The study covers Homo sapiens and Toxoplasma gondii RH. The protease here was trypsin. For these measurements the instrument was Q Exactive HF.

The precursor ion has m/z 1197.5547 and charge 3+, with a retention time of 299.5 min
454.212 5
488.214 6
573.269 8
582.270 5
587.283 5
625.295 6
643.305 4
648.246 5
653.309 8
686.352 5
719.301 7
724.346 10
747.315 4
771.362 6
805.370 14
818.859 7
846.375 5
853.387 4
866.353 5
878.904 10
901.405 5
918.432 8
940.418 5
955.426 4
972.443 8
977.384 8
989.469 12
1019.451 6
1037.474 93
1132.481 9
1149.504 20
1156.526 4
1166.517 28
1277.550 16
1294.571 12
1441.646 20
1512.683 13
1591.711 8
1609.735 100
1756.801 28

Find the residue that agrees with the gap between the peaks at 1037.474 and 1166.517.
With a residue mass of 129.043, glutamate (E) matches the gap of 129.043.

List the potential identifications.
NVNDSIQFAC[+57.0215]PENFVVFPAFQEPSEAAQFC[+57.0215]K
Chance of being right: 0.99

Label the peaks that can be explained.
454.212 y3 +FC[+57.0215]K; 582.270 y4 +Q; 653.309 y5 +A; 724.346 y6 +A; 853.387 y7 +E; 940.418 y8 +S; 1037.474 y9 +P; 1166.517 y10 +E; 1294.571 y11 +Q; 1441.646 y12 +F; 1512.683 y13 +A; 1609.735 y14 +P; 805.370 y14(2+); 1756.801 y15 +F; 878.904 y15(2+); 643.305 b6; 771.362 b7 +Q; 918.432 b8 +F; 989.469 b9 +A; 1149.504 b10 +C[+57.0215]; 1277.550 y11-NH3; 1591.711 y14-H2O; 625.295 b6-H2O; 901.405 b8-NH3; 972.443 b9-NH3; 1132.481 b10-NH3; 488.214 internal PENF; 573.269 internal PAFQE; 587.283 internal PENFV; 686.352 internal PENFVV

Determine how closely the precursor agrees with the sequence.
Theoretical m/z 1197.5500; mass error +3.9 ppm.